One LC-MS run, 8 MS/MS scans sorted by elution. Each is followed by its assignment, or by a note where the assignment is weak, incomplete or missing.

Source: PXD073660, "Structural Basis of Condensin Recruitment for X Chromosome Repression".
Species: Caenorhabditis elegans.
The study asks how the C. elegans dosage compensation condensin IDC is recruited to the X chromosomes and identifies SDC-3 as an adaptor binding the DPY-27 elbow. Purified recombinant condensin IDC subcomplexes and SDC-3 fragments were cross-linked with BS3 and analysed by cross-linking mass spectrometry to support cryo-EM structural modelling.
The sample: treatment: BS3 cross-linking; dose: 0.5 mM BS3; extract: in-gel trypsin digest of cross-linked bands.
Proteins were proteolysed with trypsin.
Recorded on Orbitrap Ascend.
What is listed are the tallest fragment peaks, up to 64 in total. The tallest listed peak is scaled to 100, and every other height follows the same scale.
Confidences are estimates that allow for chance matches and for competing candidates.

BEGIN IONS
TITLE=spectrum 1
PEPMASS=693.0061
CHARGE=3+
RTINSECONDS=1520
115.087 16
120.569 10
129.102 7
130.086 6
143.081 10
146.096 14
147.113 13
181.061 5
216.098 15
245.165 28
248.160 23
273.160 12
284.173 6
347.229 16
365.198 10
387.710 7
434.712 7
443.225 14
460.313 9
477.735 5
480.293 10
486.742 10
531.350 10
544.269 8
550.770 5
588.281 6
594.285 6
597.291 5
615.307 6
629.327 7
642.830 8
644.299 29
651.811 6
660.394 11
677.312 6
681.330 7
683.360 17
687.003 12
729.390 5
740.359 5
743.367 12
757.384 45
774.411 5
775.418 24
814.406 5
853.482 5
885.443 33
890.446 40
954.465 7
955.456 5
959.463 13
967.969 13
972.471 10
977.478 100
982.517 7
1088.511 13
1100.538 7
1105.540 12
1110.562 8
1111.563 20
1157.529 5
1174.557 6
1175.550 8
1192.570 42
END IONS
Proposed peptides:
- AANSK[Carbamidomethyl]DIQSQSDDEALVTK [uncertain]
- AANSKD[Carbamidomethyl]IQSQSDDEALVTK [outside chance]
Matched peaks (best match): 147.113 y1 +K, 248.160 y2 +T, 347.229 y3 +V, 460.313 y4 +L, 531.350 y5 +A, 660.394 y6 +E, 775.418 y7 +D, 890.446 y8 +D, 977.478 y9 +S, 1105.540 y10 +Q, 1192.570 y11 +S, 967.969 y17 2+, 143.081 b2 +AA, 644.299 b6, 757.384 b7 +I, 885.443 b8 +Q, 443.225 b8 2+, 972.471 b9 +S, 486.742 b9 2+, 1100.538 b10 +Q, 550.770 b10 2+, 594.285 b11 2+ +S, 129.102 y1-H2O, 130.086 y1-NH3, 959.463 y9-H2O, 1088.511 y10-NH3, 544.269 y10-H2O 2+, 1174.557 y11-H2O, 1175.550 y11-NH3, 588.281 y11-NH3 2+, 740.359 b7-NH3, 434.712 b8-NH3 2+, 954.465 b9-H2O, 955.456 b9-NH3, 477.735 b9-H2O 2+, 115.087 a2, 729.390 a7, 687.003 prec-H2O 3+, 216.098 internal-QS

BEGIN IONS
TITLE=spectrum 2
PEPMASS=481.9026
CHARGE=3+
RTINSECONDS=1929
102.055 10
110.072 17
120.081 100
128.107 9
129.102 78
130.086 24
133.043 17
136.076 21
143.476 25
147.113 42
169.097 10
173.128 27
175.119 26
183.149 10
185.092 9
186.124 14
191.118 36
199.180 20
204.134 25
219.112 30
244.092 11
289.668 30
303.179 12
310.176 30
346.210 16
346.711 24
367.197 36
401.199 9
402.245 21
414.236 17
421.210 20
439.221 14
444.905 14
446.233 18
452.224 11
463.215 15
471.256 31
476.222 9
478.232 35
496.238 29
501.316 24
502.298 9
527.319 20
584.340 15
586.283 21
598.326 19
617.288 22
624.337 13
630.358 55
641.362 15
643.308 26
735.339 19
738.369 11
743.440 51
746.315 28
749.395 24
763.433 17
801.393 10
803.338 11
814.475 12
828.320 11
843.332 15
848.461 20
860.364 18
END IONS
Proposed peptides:
- KVGELNC[Carbamidomethyl]FE[Carbamidomethyl]YK [outside chance]
- [Carbamidomethyl]-KVGELNC[Carbamidomethyl]FEYK [outside chance]
- K[Carbamidomethyl]VGELNC[Carbamidomethyl]FEYK [outside chance]
Matched peaks (best match): 147.113 y1 +K, 310.176 y2 +Y, 496.238 y3 +E[Carbamidomethyl], 643.308 y4 +F, 803.338 y5 +C[Carbamidomethyl], 414.236 b4, 527.319 b5 +L, 641.362 b6 +N, 801.393 b7 +C[Carbamidomethyl], 401.199 b7 2+, 129.102 y1-H2O, 130.086 y1-NH3, 478.232 y3-H2O, 624.337 b6-NH3, 476.222 prec-NH3 3+, 102.055 Imm-E, 120.081 Imm-F, 133.043 Imm-C(cam), 136.076 Imm-Y

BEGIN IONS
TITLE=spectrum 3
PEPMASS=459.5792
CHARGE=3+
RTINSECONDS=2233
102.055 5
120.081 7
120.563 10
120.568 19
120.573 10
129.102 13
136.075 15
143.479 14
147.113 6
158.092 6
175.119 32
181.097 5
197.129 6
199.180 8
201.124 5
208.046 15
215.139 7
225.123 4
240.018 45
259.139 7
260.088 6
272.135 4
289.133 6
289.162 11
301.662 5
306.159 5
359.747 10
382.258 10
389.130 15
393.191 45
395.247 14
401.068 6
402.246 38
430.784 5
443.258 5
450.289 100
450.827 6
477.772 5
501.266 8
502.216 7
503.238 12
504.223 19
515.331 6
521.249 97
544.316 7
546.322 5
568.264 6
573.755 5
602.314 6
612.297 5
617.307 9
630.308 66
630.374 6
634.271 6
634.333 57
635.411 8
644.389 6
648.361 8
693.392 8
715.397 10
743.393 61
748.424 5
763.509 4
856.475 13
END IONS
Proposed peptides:
- KLSD[Carbamidomethyl]ELLQSMR [uncertain]
- KLSDE[Carbamidomethyl]LLQSMR [outside chance]
- K[Carbamidomethyl]LSDELLQSMR [outside chance]
Matched peaks (best match): 175.119 y1 +R, 306.159 y2 +M, 393.191 y3 +S, 521.249 y4 +Q, 634.333 y5 +L, 501.266 b4, 630.308 b5 +E, 743.393 b6 +L, 856.475 b7 +L, 158.092 y1-NH3, 289.133 y2-NH3, 503.238 y4-H2O, 504.223 y4-NH3, 617.307 y5-NH3, 612.297 b5-H2O, 602.314 a5, 715.397 a6, 201.124 internal-LS, 260.088 internal-SD[Carbamidomethyl], 389.130 internal-SD[Carbamidomethyl]E, 502.216 internal-LSD[Carbamidomethyl]E, 102.055 Imm-E

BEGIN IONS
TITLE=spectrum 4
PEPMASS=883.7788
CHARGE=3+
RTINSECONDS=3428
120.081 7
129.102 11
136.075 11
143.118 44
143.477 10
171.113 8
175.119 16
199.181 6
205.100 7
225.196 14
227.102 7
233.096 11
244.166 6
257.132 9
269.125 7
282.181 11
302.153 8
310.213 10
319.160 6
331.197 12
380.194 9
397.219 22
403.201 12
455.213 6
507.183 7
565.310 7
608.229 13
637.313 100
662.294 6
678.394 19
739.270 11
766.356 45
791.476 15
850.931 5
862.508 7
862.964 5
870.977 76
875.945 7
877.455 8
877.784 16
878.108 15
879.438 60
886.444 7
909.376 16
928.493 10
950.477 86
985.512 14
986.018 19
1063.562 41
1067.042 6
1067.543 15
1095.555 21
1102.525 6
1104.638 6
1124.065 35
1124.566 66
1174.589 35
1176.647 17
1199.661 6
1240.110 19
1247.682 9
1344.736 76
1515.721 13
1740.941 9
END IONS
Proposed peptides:
- GIMTGGYNDPGNKPALIALEPMYAR [secure]
Bonds covered: 17 of 24
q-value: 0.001
Source protein: Mitotic chromosome and X-chromosome-associated protein mix-1 (mix-1, Q09591)
Location: 675-699
Specificity: one end was not made by the enzyme
Matched peaks: 175.119 y1 +R, 637.313 y5, 319.160 y5 2+, 766.356 y6 +E, 879.438 y7 +L, 950.477 y8 +A, 1063.562 y9 +I, 1176.647 y10 +L, 1247.682 y11 +A, 1344.736 y12 +P, 1740.941 y16, 870.977 y16 2+, 928.493 y17 2+ +D, 985.512 y18 2+ +N, 1067.042 y19 2+ +Y, 1095.555 y20 2+ +G, 1124.065 y21 2+ +G, 1174.589 y22 2+ +T, 1240.110 y23 2+ +M, 171.113 b2 +GI, 302.153 b3 +M, 403.201 b4 +T, 909.376 b9, 662.294 b7-H2O, 143.118 a2, 878.108 prec-NH3 3+, 205.100 internal-MT-CO, 227.102 internal-EP, 233.096 internal-MT, 269.125 internal-PGN, 282.181 internal-PAL, 397.219 internal-PGNK, 565.310 internal-PGNKPA, 136.075 Imm-Y, 986.018 y18 2+ iso1, 1124.566 y21 2+ iso1

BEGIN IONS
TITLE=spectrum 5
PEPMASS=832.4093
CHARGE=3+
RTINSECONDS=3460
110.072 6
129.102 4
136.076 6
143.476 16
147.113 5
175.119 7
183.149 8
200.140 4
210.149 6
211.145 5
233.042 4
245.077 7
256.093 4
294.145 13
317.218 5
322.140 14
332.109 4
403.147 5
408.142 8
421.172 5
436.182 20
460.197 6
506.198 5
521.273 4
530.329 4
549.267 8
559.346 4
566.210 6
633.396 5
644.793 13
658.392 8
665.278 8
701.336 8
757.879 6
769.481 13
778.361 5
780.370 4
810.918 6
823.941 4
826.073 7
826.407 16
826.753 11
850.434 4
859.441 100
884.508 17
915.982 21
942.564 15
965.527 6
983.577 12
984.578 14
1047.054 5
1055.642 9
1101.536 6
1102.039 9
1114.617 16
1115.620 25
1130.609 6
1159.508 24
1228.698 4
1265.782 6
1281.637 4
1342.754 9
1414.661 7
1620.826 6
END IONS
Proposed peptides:
- ASDEYVLPPLEANDLDEH[Carbamidomethyl]LIGK [outside chance]
- ASDEYVLPPLEANDLD[Carbamidomethyl]EHLIGK [outside chance]
- ASDEYVLPPLEANDLDE[Carbamidomethyl]HLIGK [outside chance]
Matched peaks (best match): 147.113 y1 +K, 317.218 y3 +IG, 1281.637 y11, 1620.826 y14 +PLE, 810.918 y14 2+, 859.441 y15 2+ +P, 915.982 y16 2+ +L, 965.527 y17 2+ +V, 1047.054 y18 2+ +Y, 403.147 b4, 566.210 b5 +Y, 665.278 b6 +V, 778.361 b7 +L, 129.102 y1-H2O, 850.434 y7-H2O, 256.093 b3-H2O, 826.407 prec-H2O 3+, 332.109 internal-SDE, 408.142 internal-DEY, 110.072 Imm-H, 136.076 Imm-Y

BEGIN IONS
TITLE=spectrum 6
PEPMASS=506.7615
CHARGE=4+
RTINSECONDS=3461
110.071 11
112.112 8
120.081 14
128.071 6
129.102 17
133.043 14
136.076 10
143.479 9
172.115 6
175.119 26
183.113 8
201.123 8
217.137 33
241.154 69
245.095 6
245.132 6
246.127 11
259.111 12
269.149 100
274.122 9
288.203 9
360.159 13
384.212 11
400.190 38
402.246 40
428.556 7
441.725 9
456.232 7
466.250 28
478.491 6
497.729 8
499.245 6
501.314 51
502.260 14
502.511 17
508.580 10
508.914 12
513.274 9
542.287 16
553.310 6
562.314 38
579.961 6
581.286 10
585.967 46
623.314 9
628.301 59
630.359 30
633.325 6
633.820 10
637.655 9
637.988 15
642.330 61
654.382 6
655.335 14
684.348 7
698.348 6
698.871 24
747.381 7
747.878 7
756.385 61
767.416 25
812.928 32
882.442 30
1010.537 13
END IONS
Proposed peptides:
- [Delta:H(2)C(2)]-IEMLDLC[Carbamidomethyl]LKDHEVNIR [probable]
Bonds covered: 14 of 15
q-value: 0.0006
Source protein: Condensin complex subunit capg-1 (capg-1, G5EFJ4)
Location: 341-356
Matched peaks: 175.119 y1 +R, 288.203 y2 +I, 402.246 y3 +N, 501.314 y4 +V, 630.359 y5 +E, 767.416 y6 +H, 384.212 y6 2+, 882.442 y7 +D, 441.725 y7 2+, 1010.537 y8 +K, 562.314 y9 2+ +L, 642.330 y10 2+ +C[Carbamidomethyl], 428.556 y10 3+, 698.871 y11 2+ +L, 466.250 y11 3+, 756.385 y12 2+ +D, 812.928 y13 2+ +L, 542.287 y13 3+, 585.967 y14 3+ +M, 269.149 b2 +[Delta:H(2)C(2)]-IE, 400.190 b3 +M, 513.274 b4 +L, 628.301 b5 +D, 508.580 b12 3+, 553.310 y9-H2O 2+, 633.325 y10-H2O 2+, 633.820 y10-NH3 2+, 747.381 y12-H2O 2+, 747.878 y12-NH3 2+, 112.112 a1, 241.154 a2, 502.260 prec-H2O 4+, 502.511 prec-NH3 4+, 217.137 internal-ML-CO, 245.132 internal-ML, 246.127 internal-LC[Carbamidomethyl]-CO, 274.122 internal-LC[Carbamidomethyl], 360.159 internal-MLD, 110.071 Imm-H, 133.043 Imm-C(cam), 508.914 b12 3+ iso1

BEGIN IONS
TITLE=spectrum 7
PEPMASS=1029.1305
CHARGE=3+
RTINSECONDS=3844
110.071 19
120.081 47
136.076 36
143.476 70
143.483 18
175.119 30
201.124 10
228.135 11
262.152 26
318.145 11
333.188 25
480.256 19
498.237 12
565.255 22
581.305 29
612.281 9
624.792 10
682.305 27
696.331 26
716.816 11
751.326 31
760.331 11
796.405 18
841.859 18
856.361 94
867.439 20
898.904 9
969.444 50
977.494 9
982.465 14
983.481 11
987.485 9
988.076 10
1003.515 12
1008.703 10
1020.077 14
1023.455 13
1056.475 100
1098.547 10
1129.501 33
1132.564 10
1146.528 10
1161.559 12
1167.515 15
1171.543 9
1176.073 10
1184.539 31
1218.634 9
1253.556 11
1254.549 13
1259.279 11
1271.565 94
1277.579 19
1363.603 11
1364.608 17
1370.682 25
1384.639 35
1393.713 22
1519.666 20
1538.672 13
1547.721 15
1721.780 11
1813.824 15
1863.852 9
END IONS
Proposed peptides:
- [Carbamyl]-M[Oxidation]STLHALADMFSSSYLSQSLC[Carbamidomethyl]DTFASR [outside chance]
- [Carbamyl]-MSTLHALADM[Oxidation]FSSSYLSQSLC[Carbamidomethyl]DTFASR [outside chance]
Matched peaks (best match): 175.119 y1 +R, 262.152 y2 +S, 333.188 y3 +A, 480.256 y4 +F, 581.305 y5 +T, 696.331 y6 +D, 856.361 y7 +C[Carbamidomethyl], 969.444 y8 +L, 1056.475 y9 +S, 1184.539 y10 +Q, 1271.565 y11 +S, 1384.639 y12 +L, 1547.721 y13 +Y, 1721.780 y15 +SS, 1277.579 b11, 1364.608 b12 +S, 1538.672 b14 +SS, 1167.515 y10-NH3, 1253.556 y11-H2O, 1254.549 y11-NH3, 682.305 b6-H2O, 898.904 b16-H2O 2+, 1023.455 prec-NH3 3+, 201.124 internal-LS, 110.071 Imm-H, 120.081 Imm-F, 136.076 Imm-Y

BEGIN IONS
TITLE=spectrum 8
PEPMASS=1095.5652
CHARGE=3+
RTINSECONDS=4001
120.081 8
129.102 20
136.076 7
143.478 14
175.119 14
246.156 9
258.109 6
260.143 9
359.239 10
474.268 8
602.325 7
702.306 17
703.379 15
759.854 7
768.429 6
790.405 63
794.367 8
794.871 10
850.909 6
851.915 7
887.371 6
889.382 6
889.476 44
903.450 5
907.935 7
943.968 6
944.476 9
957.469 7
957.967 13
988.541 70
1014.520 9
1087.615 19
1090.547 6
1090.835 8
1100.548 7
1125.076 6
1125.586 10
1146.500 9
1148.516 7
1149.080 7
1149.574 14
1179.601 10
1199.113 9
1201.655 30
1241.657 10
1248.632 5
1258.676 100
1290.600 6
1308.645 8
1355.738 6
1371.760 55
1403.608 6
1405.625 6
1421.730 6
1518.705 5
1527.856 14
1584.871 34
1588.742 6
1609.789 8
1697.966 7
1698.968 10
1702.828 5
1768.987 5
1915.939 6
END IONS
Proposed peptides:
- MKP[Oxidation]GC[Carbamidomethyl]E[Dehydrated]QFAVAADIALGGVLGNVVVSTQDIAR [uncertain]
- M[Oxidation]KPGC[Carbamidomethyl]E[Dehydrated]QFAVAADIALGGVLGNVVVSTQDIAR [outside chance]
- M[Oxidation]KPGC[Carbamidomethyl]EQFAVAAD[Dehydrated]IALGGVLGNVVVSTQDIAR [outside chance]
Source protein: Mitotic chromosome and X-chromosome-associated protein mix-1 (mix-1, Q09591)
Location: 537-568
Matched peaks (best match): 175.119 y1 +R, 246.156 y2 +A, 359.239 y3 +I, 474.268 y4 +D, 602.325 y5 +Q, 703.379 y6 +T, 790.405 y7 +S, 889.476 y8 +V, 988.541 y9 +V, 1087.615 y10 +V, 1201.655 y11 +N, 1258.676 y12 +G, 1371.760 y13 +L, 1527.856 y15 +GV, 1584.871 y16 +G, 1697.966 y17 +L, 1768.987 y18 +A, 260.143 b2 +MK, 1146.500 b10, 1403.608 b13 +AAD, 702.306 b13 2+, 794.367 b15 2+ +IA, 850.909 b16 2+ +L, 907.935 b18 2+ +GG, 957.469 b19 2+ +V, 1149.080 b23 2+, 1241.657 y12-NH3, 1090.547 b22-H2O 2+, 258.109 internal-AAD, 120.081 Imm-F, 794.871 b15 2+ iso1, 957.967 b19 2+ iso1, 1149.574 b23 2+ iso1, 1698.968 y17 iso1